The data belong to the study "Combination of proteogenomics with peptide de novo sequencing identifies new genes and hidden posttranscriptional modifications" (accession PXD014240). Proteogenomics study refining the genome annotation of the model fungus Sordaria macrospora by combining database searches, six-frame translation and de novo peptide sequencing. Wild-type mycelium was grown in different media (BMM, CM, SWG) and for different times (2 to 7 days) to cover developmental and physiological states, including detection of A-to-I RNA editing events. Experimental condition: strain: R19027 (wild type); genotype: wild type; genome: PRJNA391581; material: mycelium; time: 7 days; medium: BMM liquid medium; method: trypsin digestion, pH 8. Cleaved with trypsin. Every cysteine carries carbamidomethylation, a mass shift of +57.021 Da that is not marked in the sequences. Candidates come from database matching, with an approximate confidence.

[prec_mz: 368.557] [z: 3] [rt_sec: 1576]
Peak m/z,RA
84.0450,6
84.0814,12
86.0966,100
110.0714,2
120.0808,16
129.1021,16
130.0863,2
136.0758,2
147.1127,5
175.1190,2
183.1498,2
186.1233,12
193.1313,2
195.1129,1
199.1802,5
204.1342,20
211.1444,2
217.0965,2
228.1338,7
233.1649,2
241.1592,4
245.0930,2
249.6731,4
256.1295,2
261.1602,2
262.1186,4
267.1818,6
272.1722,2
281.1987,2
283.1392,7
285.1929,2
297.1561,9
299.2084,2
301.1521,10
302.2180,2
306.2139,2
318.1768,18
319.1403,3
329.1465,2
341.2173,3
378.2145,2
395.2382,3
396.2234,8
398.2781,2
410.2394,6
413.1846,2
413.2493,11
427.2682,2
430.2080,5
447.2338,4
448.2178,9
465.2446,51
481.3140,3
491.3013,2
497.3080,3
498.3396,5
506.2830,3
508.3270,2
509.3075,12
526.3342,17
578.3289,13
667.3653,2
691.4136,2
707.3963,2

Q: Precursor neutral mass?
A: Taking the proton mass 1.00728 off the m/z and then multiplying by 3 gives 1102.649 Da.

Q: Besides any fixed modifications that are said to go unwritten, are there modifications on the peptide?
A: No modification to report.

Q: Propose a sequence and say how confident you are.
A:
* GKVQLIFNGK - 99%

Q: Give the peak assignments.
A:
84.0450	imm. Q-NH3
84.0814	imm. K-NH3
86.0966	imm. L/I
120.0808	imm. F
129.1021	y1-H2O
130.0863	y1-NH3
147.1127	y1
186.1233	b2
204.1342	y2
228.1338	internal-VQ
233.1649	internal-IF-CO
261.1602	internal-IF
262.1186	internal-FN
267.1818	b3-H2O
285.1929	b3
301.1521	y3-NH3
318.1768	y3
319.1403	internal-FNG
341.2173	internal-VQL
395.2382	b4-H2O
396.2234	b4-NH3
410.2394	y7^2
413.2493	b4
447.2338	y4-H2O
448.2178	y4-NH3
465.2446	y4
498.3396	a5
508.3270	b5-H2O
509.3075	b5-NH3
526.3342	b5
578.3289	y5
691.4136	y6